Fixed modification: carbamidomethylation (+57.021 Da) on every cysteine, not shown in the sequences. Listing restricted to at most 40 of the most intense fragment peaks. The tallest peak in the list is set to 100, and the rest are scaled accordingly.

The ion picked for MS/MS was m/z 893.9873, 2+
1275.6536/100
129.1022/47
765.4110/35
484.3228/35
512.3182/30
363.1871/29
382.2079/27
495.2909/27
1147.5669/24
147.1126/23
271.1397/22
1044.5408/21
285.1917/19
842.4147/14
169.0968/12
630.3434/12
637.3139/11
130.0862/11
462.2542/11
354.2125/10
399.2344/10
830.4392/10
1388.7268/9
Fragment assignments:
1275.65  y13
129.10  y1-18
484.32  a5
512.32  b5
363.19  y3
382.21  b4-17
495.29  b5-17
147.11  y1
271.14  int(GVN)
1044.54  b11
285.19  b3
169.10  b2-17
630.34  y6
130.09  y1-17
462.25  y4
399.23  b4
1388.73  y14
ID: KGVNLPGAAVDLPAVSEK plus a sodium ion in place of a proton (+21.982 Da), site not determined
Reliability: 40%

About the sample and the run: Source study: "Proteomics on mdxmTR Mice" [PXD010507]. The sample was taken from Mus musculus. Sample conditions: strain: mdxmTR; material: skeletal muscle. Proteins were subjected to digestion with trypsin. Recorded on Q Exactive.